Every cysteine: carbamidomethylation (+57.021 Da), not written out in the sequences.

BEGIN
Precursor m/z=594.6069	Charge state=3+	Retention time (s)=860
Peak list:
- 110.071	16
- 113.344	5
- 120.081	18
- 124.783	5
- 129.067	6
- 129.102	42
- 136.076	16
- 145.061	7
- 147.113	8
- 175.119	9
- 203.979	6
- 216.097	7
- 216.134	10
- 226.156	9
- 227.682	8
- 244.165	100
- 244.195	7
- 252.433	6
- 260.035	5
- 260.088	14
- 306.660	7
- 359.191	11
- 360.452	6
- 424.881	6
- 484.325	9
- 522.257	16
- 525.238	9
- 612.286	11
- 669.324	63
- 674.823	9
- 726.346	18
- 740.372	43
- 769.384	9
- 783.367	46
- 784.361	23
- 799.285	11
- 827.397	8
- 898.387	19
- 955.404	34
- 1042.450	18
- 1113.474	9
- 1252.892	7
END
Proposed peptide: KSPGGAGGGASGDGGFYDPK
Match confidence: firm, 99%
Molecular formula: C76H112N22O28
Monoisotopic mass: 1780.8016 Da
Precursor error: -1.6 ppm
Intensity explained: 76%
Backbone bonds with an ion: 13 of 19
Source protein: Isoform Alpha of Nectin-2 (NECTIN2, Q92692-2)
Residues: 392-411
Protein's organism: Homo sapiens
Precursor neutral mass: 1780.799 Da
Residues the ladder does not order: K1-S2, P3-G8
Explained peaks: 244.165 y2, 669.324 b9, 783.367 y7, 740.372 b10, 129.102 y1-H2O, 955.404 y9, 898.387 y8, 726.346 y6, 120.081 imm(F), 1042.450 y10, 522.257 y4, 136.076 imm(Y), 260.088 internal SGD, 359.191 y3, 216.134 b2, 226.156 y2-H2O, 1113.474 b15, 827.397 b11, 147.113 y1, 145.061 internal SG, 306.660 b8^2, 216.097 internal GAS, 129.067 internal GA

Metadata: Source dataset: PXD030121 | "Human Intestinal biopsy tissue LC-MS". The sample under study is from Homo sapiens. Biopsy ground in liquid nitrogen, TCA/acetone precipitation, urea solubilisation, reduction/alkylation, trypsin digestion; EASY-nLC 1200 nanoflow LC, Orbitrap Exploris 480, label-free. Cleaved with trypsin. The peptide ions were fragmented by HCD; the mass spectrometer was Orbitrap Exploris 480.